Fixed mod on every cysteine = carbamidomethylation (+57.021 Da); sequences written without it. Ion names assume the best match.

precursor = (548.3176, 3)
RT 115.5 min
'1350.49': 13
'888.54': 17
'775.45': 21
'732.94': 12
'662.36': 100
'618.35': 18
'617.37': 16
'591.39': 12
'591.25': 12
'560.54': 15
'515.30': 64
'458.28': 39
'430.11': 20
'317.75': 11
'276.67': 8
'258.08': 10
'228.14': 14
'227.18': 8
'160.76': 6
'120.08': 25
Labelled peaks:
y4 458.28
y5 +G 515.30
y6 +F 662.36
y7 +L 775.45
y8 +L 888.54
b3 +GGL 228.14
int. LL 227.18
imm F 120.08
Assignment: GGLLTNAQLLFGPSVR
Probability correct: 90%
Modified residues: none | Share of listed intensity explained: 66% | Backbone bonds with an ion: 6 of 15 | Protein match: Small ribosomal subunit protein uS2m (Mrps2, Q924T2) | Position in protein: 170-185 | Species: Mus musculus | Measured neutral mass: 1641.931 Da

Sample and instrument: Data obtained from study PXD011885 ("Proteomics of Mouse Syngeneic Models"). In terms of species, the sample is from Mus musculus. The sample: strain: F9; tumor type: teratocarcinoma; extract: membrane-enriched fraction. The enzyme used for digestion was trypsin. Recorded with HCD fragmentation (instrument: Q Exactive).